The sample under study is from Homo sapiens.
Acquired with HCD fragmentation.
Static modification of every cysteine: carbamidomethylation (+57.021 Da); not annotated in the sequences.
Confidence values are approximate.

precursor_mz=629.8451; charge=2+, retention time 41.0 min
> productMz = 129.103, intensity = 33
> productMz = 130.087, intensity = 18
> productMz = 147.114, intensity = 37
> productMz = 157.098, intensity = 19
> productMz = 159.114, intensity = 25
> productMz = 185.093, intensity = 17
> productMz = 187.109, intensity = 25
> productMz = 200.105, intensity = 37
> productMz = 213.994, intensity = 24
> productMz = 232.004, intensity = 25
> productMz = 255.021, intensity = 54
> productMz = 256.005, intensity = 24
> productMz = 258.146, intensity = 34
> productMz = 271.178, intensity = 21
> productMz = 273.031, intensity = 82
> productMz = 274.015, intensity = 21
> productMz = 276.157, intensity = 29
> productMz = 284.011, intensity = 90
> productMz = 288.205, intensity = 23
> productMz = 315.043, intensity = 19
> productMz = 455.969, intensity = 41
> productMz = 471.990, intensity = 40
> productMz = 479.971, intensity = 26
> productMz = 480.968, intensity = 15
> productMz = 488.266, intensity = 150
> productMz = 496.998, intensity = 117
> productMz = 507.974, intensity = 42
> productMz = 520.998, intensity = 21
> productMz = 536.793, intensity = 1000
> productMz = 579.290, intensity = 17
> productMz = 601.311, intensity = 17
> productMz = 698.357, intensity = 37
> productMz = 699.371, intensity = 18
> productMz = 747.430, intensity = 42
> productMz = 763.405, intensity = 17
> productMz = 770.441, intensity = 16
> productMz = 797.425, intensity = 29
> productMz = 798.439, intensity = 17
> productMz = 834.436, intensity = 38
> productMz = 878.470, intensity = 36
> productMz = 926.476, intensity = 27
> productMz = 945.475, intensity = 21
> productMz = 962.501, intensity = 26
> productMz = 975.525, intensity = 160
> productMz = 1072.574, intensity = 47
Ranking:
#1 VSPPMSSVVVEK (0.99)
Modified residues: none; Error: +9.3 ppm; Share of listed intensity explained: 62%; From protein: Centrosomal protein POC5 (POC5, Q8NA72); Residues: 511-522; Protein's organism: Homo sapiens; Neutral mass: 1257.676 Da; Order taken from the database: V1-S2, S6-V10
Interpreted peaks:
129.103 → y(1)-H2O
130.087 → y(1)-NH3
147.114 → y(1)
157.098 → internal-SP-CO
159.114 → a(2)
185.093 → internal-SP
187.109 → b(2)
258.146 → y(2)-H2O
276.157 → y(2)
488.266 → y(9)++
536.793 → y(10)++
747.430 → y(7)
878.470 → y(8)
975.525 → y(9)
1072.574 → y(10)